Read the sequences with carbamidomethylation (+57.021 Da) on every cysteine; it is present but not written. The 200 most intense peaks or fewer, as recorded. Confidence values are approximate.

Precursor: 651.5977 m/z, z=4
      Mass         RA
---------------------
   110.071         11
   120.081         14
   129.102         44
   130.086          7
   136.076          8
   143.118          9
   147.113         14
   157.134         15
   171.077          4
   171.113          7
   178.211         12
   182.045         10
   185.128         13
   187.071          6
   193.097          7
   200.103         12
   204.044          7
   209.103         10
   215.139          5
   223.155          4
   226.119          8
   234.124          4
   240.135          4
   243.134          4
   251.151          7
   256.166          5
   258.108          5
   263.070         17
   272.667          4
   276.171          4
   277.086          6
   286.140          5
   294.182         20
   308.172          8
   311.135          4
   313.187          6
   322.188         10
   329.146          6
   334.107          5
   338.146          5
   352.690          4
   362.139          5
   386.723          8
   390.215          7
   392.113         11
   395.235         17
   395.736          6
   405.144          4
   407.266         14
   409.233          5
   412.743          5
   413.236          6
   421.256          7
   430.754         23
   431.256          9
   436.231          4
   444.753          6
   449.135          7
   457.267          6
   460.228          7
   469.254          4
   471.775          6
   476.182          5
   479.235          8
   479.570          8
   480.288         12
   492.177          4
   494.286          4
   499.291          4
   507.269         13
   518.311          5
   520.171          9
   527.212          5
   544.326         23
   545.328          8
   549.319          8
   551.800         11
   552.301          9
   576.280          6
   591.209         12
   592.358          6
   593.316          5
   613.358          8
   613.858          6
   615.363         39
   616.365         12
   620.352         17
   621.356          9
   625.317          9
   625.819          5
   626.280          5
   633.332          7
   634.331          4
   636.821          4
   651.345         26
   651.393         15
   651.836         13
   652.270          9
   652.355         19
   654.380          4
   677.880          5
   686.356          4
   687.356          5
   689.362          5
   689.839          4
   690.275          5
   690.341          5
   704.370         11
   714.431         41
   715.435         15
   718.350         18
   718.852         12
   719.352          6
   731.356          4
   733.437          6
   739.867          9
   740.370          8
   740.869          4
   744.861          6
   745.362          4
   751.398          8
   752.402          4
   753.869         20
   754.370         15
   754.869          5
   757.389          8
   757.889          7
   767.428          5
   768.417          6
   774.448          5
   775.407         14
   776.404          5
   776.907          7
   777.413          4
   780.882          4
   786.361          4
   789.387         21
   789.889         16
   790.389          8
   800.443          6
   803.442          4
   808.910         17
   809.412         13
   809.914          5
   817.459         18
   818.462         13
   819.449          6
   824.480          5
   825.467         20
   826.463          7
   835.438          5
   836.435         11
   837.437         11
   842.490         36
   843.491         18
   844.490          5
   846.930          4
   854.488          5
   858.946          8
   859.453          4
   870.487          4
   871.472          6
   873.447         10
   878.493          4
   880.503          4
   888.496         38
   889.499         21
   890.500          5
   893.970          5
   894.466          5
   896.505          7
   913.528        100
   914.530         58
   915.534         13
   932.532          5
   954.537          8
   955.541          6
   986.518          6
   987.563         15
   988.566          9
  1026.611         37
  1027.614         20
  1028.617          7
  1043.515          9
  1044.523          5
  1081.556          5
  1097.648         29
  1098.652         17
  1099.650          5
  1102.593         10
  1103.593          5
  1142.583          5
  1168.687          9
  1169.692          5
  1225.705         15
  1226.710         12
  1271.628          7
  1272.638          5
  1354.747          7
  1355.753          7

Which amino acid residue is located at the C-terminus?
Lysine [K].

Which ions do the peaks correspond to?
m/z 147.113: y1
m/z 294.182: y2
m/z 407.266: y3
m/z 544.326: y4
m/z 272.667: y4²⁺
m/z 615.363: y5
m/z 714.431: y6
m/z 842.490: y7
m/z 913.528: y8
m/z 457.267: y8²⁺
m/z 1026.611: y9
m/z 1097.648: y10
m/z 1168.687: y11
m/z 1225.705: y12
m/z 613.358: y12²⁺
m/z 1354.747: y13
m/z 677.880: y13²⁺
m/z 751.398: y14²⁺
m/z 808.910: y15²⁺
m/z 893.970: y17²⁺
m/z 390.215: b3
m/z 518.311: b4
m/z 633.332: b5
m/z 704.370: b6
m/z 352.690: b6²⁺
m/z 817.459: b7
m/z 409.233: b7²⁺
m/z 888.496: b8
m/z 444.753: b8²⁺
m/z 987.563: b9
m/z 494.286: b9²⁺
m/z 1102.593: b10
m/z 551.800: b10²⁺
m/z 625.317: b11²⁺
m/z 689.839: b12²⁺
m/z 460.228: b12³⁺
m/z 718.350: b13²⁺
m/z 479.235: b13³⁺
m/z 753.869: b14²⁺
m/z 789.387: b15²⁺
m/z 687.356: b20³⁺
m/z 129.102: y1-H2O
m/z 130.086: y1-NH3
m/z 276.171: y2-H2O
m/z 825.467: y7-NH3
m/z 413.236: y7-NH3²⁺
m/z 896.505: y8-NH3
m/z 776.907: y15-CH4SO²⁺
m/z 226.119: b2-NH3
m/z 870.487: b8-H2O
m/z 871.472: b8-NH3
m/z 744.861: b14-H2O²⁺
m/z 143.118: internal AV-CO
m/z 157.134: internal AL-CO
m/z 171.113: internal AV
m/z 185.128: internal AL
m/z 187.071: internal DA
m/z 200.103: internal AQ
m/z 209.103: internal AH
m/z 223.155: internal HI-CO
m/z 251.151: internal HI
m/z 256.166: internal ALA
m/z 258.108: internal EGA
m/z 263.070: internal DM[+15.9949]
m/z 277.086: internal M[+15.9949]E
m/z 286.140: internal AVD
m/z 308.172: internal VAH
m/z 313.187: internal IAQ
m/z 322.188: internal AHI
m/z 329.146: internal EGAA
m/z 334.107: internal M[+15.9949]EG
m/z 362.139: internal VDM[+15.9949]
m/z 392.113: internal DM[+15.9949]E
m/z 405.144: internal M[+15.9949]EGA
m/z 421.256: internal VAHI
m/z 436.231: internal QVAH
m/z 449.135: internal DM[+15.9949]EG
m/z 469.254: internal AHIF
m/z 110.071: immonium H
m/z 120.081: immonium F
m/z 479.570: b13³⁺ iso1
m/z 545.328: y4 iso1
m/z 552.301: b10²⁺ iso1
m/z 613.858: y12²⁺ iso1
m/z 616.365: y5 iso1
m/z 625.819: b11²⁺ iso1
m/z 634.331: b5 iso1
m/z 690.341: b12²⁺ iso1
m/z 715.435: y6 iso1
m/z 718.852: b13²⁺ iso1
m/z 719.352: b13²⁺ iso2
m/z 745.362: b14-H2O²⁺ iso1
m/z 754.370: b14²⁺ iso1
m/z 754.869: b14²⁺ iso2
m/z 777.413: y15-CH4SO²⁺ iso1
m/z 789.889: b15²⁺ iso1
m/z 790.389: b15²⁺ iso2
m/z 809.412: y15²⁺ iso1
m/z 809.914: y15²⁺ iso2
m/z 818.462: b7 iso1
m/z 826.463: y7-NH3 iso1
m/z 843.491: y7 iso1
m/z 844.490: y7 iso2
m/z 889.499: b8 iso1
m/z 890.500: b8 iso2
m/z 894.466: y17²⁺ iso1
m/z 914.530: y8 iso1
m/z 915.534: y8 iso2
m/z 988.566: b9 iso1
m/z 1027.614: y9 iso1
m/z 1028.617: y9 iso2
m/z 1098.652: y10 iso1
m/z 1099.650: y10 iso2
m/z 1103.593: b10 iso1
m/z 1169.692: y11 iso1
m/z 1226.710: y12 iso1
m/z 1355.753: y13 iso1

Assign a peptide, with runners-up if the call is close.
KNFKDALAVDM[+15.9949]EGAAIAQVAHIFK (99%)

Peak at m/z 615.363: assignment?
m/z 615.363 is identified as y5, representing the last 5 residues (AHIFK), charge 1+.

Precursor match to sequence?
By calculation the m/z is 651.5967, which means an error of +1.5 ppm.

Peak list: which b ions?
b3, b4, b5, b6, b7, b8, b9, b10, b11, b12, b13, b14, b15 and b20.